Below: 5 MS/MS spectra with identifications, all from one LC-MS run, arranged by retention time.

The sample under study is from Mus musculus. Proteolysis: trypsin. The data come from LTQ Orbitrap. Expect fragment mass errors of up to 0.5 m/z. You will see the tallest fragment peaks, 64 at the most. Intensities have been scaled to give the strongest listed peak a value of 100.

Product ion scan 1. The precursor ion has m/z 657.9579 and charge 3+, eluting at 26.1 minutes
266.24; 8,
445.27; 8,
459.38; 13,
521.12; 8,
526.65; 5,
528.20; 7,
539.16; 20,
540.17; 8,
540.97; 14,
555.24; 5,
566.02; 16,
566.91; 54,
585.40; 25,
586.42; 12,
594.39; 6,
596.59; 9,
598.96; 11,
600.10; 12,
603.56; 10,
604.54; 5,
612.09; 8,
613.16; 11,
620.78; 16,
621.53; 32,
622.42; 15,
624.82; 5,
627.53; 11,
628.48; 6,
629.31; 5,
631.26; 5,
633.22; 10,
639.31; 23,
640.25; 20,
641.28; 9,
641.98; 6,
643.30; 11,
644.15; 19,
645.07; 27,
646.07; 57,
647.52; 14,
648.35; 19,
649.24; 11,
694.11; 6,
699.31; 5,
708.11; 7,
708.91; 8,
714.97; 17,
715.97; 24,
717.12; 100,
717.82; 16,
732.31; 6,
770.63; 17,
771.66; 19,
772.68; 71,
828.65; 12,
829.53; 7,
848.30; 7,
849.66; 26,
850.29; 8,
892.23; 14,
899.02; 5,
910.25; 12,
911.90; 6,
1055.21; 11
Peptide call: SSVHQPGSHYC[Carbamidomethyl]QGC[Carbamidomethyl]AYK[Label:13C(6)] (secure)
Fragment annotation: b9²⁺ 459.38; y8²⁺ 528.20; b5 539.16; b5 isotope 540.17; b10²⁺ 540.97; y14³⁺ 566.91; y15³⁺ 600.10; b11²⁺ 620.78; y10-H2O²⁺ 631.26; y12²⁺ 717.12; y6 732.31; y14²⁺ 850.29; y7 892.23; b16²⁺ 910.25

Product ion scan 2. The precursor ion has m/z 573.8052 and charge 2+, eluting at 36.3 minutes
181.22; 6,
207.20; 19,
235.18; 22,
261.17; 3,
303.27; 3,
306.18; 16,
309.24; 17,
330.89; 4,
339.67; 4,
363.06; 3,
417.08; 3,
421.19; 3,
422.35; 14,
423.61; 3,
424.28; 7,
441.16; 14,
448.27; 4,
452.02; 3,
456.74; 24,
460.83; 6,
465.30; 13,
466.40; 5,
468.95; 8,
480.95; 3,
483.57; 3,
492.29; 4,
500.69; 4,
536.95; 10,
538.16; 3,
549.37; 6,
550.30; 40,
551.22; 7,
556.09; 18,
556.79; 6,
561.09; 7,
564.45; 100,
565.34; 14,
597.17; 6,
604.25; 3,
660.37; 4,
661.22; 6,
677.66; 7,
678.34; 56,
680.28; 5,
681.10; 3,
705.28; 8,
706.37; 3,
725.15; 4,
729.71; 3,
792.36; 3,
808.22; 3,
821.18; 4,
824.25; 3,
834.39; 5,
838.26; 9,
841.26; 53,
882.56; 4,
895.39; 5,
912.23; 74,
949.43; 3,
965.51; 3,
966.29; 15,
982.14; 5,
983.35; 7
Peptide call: YAAYQQLQR[Label:13C(6)] (secure)
Fragment annotation: y1 181.22; a2 207.20; b2 235.18; b3 306.18; y2 309.24; y3 422.35; a4 441.16; y7²⁺ 456.74; b4 468.95; y4 550.30; y4 isotope 551.22; p-H2O²⁺ 564.45; b5 597.17; y5-NH3 661.22; y5 678.34; b6 725.15; y6-NH3 824.25; b7 838.26; y6 841.26; y7-NH3 895.39; y7 912.23; b8-NH3 949.43; b8 966.29; y8 983.35

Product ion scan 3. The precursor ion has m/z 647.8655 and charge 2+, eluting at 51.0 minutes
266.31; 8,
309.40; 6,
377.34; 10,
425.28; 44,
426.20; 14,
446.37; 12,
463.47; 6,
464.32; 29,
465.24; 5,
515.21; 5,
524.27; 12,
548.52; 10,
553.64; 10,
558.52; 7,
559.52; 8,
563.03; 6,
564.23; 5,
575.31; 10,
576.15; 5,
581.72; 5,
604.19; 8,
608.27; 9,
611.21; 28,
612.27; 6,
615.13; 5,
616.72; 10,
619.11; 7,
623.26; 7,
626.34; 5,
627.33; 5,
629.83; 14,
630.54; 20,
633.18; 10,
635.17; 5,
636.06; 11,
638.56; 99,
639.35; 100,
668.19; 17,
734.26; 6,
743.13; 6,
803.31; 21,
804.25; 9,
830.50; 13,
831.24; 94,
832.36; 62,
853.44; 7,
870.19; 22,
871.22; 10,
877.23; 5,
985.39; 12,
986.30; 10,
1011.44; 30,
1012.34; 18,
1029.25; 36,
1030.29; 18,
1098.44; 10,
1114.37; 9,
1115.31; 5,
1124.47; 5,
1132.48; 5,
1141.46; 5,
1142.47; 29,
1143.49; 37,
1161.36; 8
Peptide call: R[Label:13C(6)]FDVSGYPTLK[Label:13C(6)] (secure)
Fragment annotation: y2 266.31; y7-H2O²⁺ 377.34; b3 425.28; b3 isotope 426.20; y4 464.32; y4 isotope 465.24; b4 524.27; b5 611.21; b5 isotope 612.27; y5 627.33; p-H2O²⁺ 638.56; b6 668.19; a7 803.31; b7 831.24; b7 isotope 832.36; y8-NH3 853.44; y8 870.19; y8 isotope 871.22; y9 985.39; b9-H2O 1011.44; b9 1029.25; b9 isotope 1030.29; b10-H2O 1124.47; y10 1132.48; b10 1142.47

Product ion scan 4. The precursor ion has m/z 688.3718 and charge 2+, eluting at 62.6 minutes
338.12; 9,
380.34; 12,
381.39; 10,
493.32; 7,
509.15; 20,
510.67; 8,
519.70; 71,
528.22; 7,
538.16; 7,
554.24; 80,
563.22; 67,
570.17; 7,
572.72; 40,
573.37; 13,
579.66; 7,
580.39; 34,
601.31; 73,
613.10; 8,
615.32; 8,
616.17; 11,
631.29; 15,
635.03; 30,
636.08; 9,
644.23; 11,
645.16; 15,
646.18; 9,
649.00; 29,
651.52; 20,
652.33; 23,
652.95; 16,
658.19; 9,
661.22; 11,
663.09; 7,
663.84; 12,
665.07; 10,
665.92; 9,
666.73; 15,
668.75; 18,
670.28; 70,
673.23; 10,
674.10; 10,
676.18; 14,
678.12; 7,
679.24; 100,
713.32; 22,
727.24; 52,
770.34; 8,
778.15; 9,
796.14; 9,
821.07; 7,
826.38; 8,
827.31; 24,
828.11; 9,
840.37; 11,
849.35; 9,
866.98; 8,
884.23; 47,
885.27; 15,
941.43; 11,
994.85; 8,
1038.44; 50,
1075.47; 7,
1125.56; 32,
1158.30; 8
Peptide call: SYSPTLFAQTVR[Label:13C(6)] (secure)
Fragment annotation: b3 338.12; y4 509.15; y9²⁺ 519.70; y10²⁺ or y5-NH3 563.22; y5 580.39; p-H2O²⁺ 679.24; y6 727.24; b7-H2O 778.15; b7 796.14; y7 840.37; b8-H2O 849.35; y8 941.43; y9 1038.44; y10 1125.56

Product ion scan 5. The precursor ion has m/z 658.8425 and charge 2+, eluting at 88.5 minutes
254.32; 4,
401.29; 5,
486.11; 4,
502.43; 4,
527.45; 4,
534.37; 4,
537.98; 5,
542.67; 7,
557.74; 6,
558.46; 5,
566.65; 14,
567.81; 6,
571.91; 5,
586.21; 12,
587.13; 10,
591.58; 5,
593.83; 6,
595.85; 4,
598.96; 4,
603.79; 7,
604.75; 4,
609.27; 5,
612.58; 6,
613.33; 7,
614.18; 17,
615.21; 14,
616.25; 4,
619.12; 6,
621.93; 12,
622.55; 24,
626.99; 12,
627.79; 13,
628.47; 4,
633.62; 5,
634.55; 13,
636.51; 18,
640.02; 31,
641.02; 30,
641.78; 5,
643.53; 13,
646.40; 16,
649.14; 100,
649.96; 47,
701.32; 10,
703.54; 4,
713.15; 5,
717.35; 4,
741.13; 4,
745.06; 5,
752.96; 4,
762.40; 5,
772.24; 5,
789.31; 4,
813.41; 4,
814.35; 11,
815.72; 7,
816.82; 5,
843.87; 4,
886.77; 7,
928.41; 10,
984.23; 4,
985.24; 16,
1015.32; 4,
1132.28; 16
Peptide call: SPFGNLNWFTK[Label:13C(6)] (secure)
Fragment annotation: y3 401.29; b5-NH3 486.11; y9²⁺ 566.65; y5 701.32; b7-NH3 713.15; y6 814.35; y7 928.41; y8 985.24; y9 1132.28